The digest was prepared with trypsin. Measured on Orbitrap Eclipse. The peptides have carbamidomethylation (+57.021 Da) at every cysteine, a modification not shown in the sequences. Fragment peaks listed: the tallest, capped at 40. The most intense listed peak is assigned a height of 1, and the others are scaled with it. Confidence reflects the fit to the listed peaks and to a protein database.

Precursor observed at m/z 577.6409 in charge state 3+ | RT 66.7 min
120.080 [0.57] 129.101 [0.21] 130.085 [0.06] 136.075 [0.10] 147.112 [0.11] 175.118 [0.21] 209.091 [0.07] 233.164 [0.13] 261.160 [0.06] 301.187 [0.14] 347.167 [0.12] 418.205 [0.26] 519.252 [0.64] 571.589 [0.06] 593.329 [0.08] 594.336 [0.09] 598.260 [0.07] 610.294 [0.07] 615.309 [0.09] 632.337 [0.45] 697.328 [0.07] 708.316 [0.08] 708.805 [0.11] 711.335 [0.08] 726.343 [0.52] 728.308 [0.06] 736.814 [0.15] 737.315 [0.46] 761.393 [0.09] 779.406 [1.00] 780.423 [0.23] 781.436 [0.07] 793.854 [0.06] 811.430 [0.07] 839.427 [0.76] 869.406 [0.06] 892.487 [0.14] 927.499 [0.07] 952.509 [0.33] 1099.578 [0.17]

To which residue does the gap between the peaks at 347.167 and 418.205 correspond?
The observed gap, 71.038, agrees with the residue mass of alanine (A), 71.037.

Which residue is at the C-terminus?
Arginine, R.

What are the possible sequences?
KPAEDGQLIFLTAGDR, 0.99

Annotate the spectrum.
m/z 175.118: y1
m/z 347.167: y3
m/z 418.205: y4
m/z 519.252: y5
m/z 632.337: y6
m/z 779.406: y7
m/z 892.487: y8
m/z 726.343: b7
m/z 839.427: b8
m/z 952.509: b9
m/z 1099.578: b10
m/z 615.309: y6-17
m/z 761.393: y7-18
m/z 811.430: a8
m/z 233.164: IF-28 internal
m/z 261.160: IF internal
m/z 120.080: imm. F

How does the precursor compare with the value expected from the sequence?
Taking 577.6406 as the calculated m/z, the error equals +0.6 ppm.

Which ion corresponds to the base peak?
You are looking at y7 at m/z 779.406, which corresponds to the last 7 residues (FLTAGDR), charge 1+.